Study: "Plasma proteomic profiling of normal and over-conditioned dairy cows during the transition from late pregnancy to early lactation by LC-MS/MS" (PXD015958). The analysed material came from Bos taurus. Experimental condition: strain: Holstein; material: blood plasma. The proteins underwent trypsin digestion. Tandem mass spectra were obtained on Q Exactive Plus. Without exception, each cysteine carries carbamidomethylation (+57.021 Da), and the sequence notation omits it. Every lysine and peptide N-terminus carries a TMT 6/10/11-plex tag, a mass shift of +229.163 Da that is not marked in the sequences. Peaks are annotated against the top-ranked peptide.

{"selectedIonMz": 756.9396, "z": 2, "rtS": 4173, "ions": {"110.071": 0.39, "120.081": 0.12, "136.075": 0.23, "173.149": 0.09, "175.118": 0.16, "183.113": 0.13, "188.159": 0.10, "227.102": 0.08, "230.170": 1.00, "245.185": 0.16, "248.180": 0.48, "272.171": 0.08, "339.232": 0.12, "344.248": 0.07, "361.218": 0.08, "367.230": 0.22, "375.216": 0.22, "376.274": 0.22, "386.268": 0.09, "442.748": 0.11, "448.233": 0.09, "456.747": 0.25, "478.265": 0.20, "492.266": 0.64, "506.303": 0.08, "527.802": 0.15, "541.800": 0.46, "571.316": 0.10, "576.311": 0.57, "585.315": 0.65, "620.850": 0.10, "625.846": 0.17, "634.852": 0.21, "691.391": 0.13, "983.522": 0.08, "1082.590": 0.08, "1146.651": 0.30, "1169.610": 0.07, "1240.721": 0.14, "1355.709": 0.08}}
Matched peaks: 245.185 y2 +LL | 344.248 y3 +V | 386.268 b1 +R | 456.747 b5++ | 983.522 b6 +A | 492.266 b6++ | 1082.590 b7 +V | 541.800 b7++ | 1169.610 b8 +S | 585.315 b8++ | 634.852 b9++ +V | 691.391 b10++ +L | 506.303 b2-NH3 | 448.233 b5-NH3++ | 576.311 b8-H2O++ | 625.846 b9-H2O++ | 227.102 internal PE | 110.071 imm(H) | 136.075 imm(Y) | 230.170 whole tag
Top hit: RHPEYAVSVLL 0.99
Calculated monoisotopic mass: 1511.8663 Da; Bond coverage: 7 of 10; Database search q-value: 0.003; Protein: Albumin (ALB, P02769); Cleavage: one end was not made by the enzyme; Residues the ladder does not order: H2-Y5